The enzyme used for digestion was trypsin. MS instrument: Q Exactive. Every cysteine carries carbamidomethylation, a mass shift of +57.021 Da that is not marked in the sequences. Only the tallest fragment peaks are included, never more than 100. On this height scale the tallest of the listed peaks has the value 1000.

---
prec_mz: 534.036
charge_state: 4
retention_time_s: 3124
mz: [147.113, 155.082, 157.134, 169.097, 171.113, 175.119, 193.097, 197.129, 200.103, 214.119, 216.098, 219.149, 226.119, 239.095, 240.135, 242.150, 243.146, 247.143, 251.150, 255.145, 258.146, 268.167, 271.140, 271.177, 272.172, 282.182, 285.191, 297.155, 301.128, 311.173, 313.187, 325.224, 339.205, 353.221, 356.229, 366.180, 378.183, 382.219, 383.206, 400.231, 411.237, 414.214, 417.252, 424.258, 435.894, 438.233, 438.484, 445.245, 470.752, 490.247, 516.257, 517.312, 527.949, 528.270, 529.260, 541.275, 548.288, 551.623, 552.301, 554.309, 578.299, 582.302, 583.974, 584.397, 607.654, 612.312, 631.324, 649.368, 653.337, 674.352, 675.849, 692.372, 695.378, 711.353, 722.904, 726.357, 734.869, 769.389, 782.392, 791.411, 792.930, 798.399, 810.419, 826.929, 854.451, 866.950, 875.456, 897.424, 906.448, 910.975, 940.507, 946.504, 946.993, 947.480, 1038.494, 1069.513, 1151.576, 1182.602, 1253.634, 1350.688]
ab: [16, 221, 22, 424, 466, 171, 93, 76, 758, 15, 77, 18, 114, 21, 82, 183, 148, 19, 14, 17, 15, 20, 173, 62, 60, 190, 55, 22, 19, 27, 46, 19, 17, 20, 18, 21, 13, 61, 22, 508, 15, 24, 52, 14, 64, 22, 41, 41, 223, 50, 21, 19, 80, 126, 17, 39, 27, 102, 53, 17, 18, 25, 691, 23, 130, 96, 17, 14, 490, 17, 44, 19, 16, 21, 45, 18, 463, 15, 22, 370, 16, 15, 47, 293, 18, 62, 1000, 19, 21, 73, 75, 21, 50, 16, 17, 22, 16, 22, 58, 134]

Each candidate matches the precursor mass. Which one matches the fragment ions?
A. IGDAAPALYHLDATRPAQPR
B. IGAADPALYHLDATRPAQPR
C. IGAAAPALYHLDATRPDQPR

Best fit: C
Count of matched b and y ions: 5 for A, 10 for B and 20 for C.

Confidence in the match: 99%
Interpreted peaks: 169.097 is int(AP), 171.113 is b2, 175.119 is y1, 200.103 is int(GAA), 214.119 is int(AAA), 226.119 is int(QP), 240.135 is int(AAP), 242.150 is b3, 251.150 is int(HL), 255.145 is y2-NH3, 271.140 is int(GAAA), 272.172 is y2, 282.182 is int(PAL), 285.191 is a4, 301.128 is int(YH), 311.173 is int(AAAP), 313.187 is b4, 353.221 is int(APAL), 366.180 is int(HLD), 382.219 is y3-H2O, 383.206 is y3-NH3, 400.231 is y3, 414.214 is int(LYH), 435.894 is y11³⁺, 445.245 is int(PALY), 470.752 is y8²⁺, 490.247 is y12³⁺, 528.270 is y9²⁺, 551.623 is y14³⁺, 582.302 is int(PALYH), 583.974 is y15³⁺, 607.654 is y16³⁺, 612.312 is y5, 653.337 is y11²⁺, 674.352 is b14-H2O²⁺, 726.357 is y12-NH3²⁺, 734.869 is y12²⁺, 791.411 is y13²⁺, 826.929 is y14²⁺, 866.950 is y15-NH3²⁺, 875.456 is y15²⁺, 910.975 is y16²⁺, 1038.494 is y9-NH3, 1151.576 is y10-NH3